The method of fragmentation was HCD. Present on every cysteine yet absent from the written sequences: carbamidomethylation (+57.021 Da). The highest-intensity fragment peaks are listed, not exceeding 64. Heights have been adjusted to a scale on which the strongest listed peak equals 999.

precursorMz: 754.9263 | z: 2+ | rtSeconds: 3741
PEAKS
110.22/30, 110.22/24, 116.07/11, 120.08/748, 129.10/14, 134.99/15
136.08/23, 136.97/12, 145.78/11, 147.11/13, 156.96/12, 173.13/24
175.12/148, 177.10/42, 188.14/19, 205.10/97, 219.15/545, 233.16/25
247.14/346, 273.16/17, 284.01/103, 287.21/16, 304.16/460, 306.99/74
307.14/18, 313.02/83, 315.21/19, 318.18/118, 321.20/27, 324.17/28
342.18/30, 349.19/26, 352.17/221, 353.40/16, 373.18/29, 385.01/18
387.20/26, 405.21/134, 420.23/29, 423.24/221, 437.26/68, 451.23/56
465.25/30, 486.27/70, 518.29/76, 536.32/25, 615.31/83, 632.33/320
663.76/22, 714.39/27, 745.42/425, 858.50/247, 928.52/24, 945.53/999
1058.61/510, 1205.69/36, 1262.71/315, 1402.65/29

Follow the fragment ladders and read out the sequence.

Precursor at m/z 754.9263 and 2+, hence neutral mass 1507.838 Da.

The y ladder begins at 19.018 (water plus a proton) and is read from the C-terminus:
y1 175.12: +156.10 = R
y3 405.21: +230.09 = a gap, perhaps E + T, or M + V
y4 518.29: +113.08 = L/I
y5 632.33: +114.04 = N
y6 745.42: +113.09 = L/I
y7 858.50: +113.08 = L/I
y8 945.53: +87.03 = S
y9 1058.61: +113.08 = L/I
y11 1262.71: +204.10 = a gap, perhaps F + G
Remainder from the last y ion to MH+: 246.14 = a gap, perhaps F + V

b series, reading in from the N-terminus, initial value a proton (1.007):
b2 247.14: +246.13 = a gap, perhaps F + V
b3 304.16: +57.02 = G
b(n) 1205.69: +901.53 = a gap of unknown composition
From the end of the b ladder to the whole peptide (MH+, less water): 285.14 = a gap, perhaps E + R, or V + W

b 304.16 plus y 1058.61 differs from the neutral mass plus two protons by 147.08 = F
b 1205.69 plus y 405.21 differs from the neutral mass plus two protons by 101.05 = T
b 1205.69 plus y 175.12 differs from the neutral mass plus two protons by 129.04 = E

What the steps support is [246.13 Da]GFLSLLNLTER; they leave the rest open. Mass does not tell L from I, so L stands for either.

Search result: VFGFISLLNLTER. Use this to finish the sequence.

246.13 Da is VF, whose residues add up to 246.137.
Its calculated mass is 1507.840 Da, and the precursor gives 1507.838.

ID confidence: firm
Peak annotations: y8 = 945.53, immonium F = 120.08, a2 = 219.15, y9 = 1058.61, b3 = 304.16, y6 = 745.42, b2 = 247.14, y5 = 632.33, y11 = 1262.71, y7 = 858.50, FGF internal = 352.17, y1 = 175.12, y3 = 405.21, GFI internal = 318.18, FG internal = 205.10, y5-NH3 = 615.31, y4 = 518.29, FG-CO internal = 177.10, b11 = 1205.69, FGFI internal = 465.25, y3-H2O = 387.20